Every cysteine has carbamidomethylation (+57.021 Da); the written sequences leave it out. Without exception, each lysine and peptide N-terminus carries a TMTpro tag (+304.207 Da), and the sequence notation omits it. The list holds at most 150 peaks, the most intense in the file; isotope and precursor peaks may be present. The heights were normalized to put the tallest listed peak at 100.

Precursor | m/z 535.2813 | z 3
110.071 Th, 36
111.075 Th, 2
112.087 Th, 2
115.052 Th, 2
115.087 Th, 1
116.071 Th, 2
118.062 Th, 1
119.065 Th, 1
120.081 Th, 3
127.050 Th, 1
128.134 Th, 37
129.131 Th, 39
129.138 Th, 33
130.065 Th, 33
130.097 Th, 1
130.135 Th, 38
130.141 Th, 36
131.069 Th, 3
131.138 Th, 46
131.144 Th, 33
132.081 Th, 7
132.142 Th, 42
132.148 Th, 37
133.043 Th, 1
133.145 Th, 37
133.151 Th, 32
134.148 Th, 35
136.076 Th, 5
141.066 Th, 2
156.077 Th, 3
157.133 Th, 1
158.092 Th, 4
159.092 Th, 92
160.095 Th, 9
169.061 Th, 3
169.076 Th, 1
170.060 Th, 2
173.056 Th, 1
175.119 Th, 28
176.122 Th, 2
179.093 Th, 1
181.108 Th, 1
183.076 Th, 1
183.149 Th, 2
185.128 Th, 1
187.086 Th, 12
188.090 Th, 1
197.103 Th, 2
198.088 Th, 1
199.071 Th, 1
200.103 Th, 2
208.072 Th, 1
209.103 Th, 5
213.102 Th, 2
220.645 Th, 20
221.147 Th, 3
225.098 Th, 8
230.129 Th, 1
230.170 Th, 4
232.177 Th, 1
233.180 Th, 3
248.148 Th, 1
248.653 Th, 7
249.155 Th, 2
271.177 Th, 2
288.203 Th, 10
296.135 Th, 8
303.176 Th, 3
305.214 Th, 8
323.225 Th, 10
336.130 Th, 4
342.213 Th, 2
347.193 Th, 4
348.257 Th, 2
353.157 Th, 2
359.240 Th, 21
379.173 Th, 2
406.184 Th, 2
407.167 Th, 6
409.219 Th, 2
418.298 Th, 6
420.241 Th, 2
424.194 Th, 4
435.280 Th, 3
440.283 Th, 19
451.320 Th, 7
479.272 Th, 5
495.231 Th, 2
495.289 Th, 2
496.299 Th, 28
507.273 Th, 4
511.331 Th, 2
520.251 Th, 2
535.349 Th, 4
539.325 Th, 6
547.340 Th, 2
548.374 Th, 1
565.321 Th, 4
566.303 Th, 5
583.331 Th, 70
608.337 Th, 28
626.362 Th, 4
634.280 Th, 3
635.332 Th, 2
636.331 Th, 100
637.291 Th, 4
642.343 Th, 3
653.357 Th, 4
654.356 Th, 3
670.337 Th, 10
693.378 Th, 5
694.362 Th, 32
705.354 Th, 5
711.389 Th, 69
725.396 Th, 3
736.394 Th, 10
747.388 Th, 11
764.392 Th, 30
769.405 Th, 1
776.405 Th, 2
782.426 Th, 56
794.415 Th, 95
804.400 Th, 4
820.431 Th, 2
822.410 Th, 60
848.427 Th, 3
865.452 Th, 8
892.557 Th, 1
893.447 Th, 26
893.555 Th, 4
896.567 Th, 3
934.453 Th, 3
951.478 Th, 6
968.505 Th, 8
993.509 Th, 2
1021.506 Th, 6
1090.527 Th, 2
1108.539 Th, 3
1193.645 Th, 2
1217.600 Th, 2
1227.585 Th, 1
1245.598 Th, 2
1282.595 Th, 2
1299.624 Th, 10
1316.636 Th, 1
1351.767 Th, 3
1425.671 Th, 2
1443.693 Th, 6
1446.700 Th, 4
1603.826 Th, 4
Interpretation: Q[Ammonia-loss]GYWAQSHALR
Posterior probability: 0.70
Measured neutral mass: 1602.822 Da
Explained peaks:
110.07 → immonium H
111.08 → immonium H isotope
112.09 → immonium R-NH3
128.13 → tag reporter
129.13 → tag reporter
129.14 → tag reporter
130.14 → tag reporter
130.14 → tag reporter
131.14 → tag reporter
131.14 → tag reporter
132.14 → tag reporter
132.15 → tag reporter
133.15 → tag reporter
133.15 → tag reporter
134.15 → tag reporter
136.08 → immonium Y
157.13 → int. AL-CO
158.09 → y1-NH3
159.09 → immonium W
160.10 → immonium W isotope
175.12 → y1
176.12 → y1 isotope
181.11 → int. HA-CO
185.13 → int. AL
197.10 → int. SH-CO
200.10 → int. AQ
209.10 → int. HA
225.10 → int. SH
248.65 → y4++
249.16 → y4++ isotope
271.18 → y2-NH3
288.20 → y2
296.14 → int. SHA
305.21 → cleaved tag
342.21 → y3-NH3
347.19 → y6-H2O++
353.16 → int. QSH
359.24 → y3
409.22 → int. SHAL
424.19 → int. AQSH
479.27 → y4-NH3
496.30 → y4
565.32 → y5-H2O
566.30 → y5-NH3
583.33 → y5
608.34 → a3
636.33 → b3
693.38 → y6-H2O
694.36 → y6-NH3
711.39 → y6
782.43 → y7
794.42 → a4
804.40 → b4-H2O
822.41 → b4
865.45 → a5
893.45 → b5
951.48 → y8-NH3
968.51 → y8
993.51 → a6
1021.51 → b6
1090.53 → b7-H2O
1108.54 → b7
1217.60 → a8
1227.59 → b8-H2O
1245.60 → b8
1316.64 → b9
1603.83 → prec

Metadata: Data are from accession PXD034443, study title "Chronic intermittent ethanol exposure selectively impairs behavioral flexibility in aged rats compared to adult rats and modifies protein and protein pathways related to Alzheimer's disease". The sample originates from Rattus norvegicus. Peptides were generated by digestion with trypsin. For these measurements the instrument was Q Exactive HF.